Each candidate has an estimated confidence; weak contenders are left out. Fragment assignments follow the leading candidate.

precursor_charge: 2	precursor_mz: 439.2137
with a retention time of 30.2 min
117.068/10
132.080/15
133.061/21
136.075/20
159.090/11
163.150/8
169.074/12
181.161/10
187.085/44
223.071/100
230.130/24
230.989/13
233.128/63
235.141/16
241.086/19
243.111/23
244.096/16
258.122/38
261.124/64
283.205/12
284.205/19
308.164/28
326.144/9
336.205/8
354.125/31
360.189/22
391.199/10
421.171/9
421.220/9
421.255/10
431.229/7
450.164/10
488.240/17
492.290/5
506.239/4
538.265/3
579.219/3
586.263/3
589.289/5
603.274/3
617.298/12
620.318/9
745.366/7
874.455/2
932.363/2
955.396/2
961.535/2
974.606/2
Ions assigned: 133.061 -> y1, 136.075 -> immonium Y, 159.090 -> immonium W, 230.130 -> a2, 244.096 -> y2-NH3, 258.122 -> b2, 261.124 -> y2, 360.189 -> y3, 391.199 -> YVQ internal, 603.274 -> y5-NH3, 617.298 -> b5, 745.366 -> b6
Hits:
1. AWPYVQN | fairly high, 90%
PTMs: none | Molecular formula: C42H56N10O11 | Monoisotopic mass: 876.4130 Da | Error: -0.2 ppm | Share of listed intensity explained: 31% | Measured neutral mass: 876.413 Da | Cleavage: one end was not made by the enzyme | Residues the ladder does not order: A1-W2, P3-Y4

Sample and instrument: Sample conditions: organism: Physcomitrella patens. The protein sample was treated with trypsin for digestion. The spectra were recorded on TripleTOF 5600.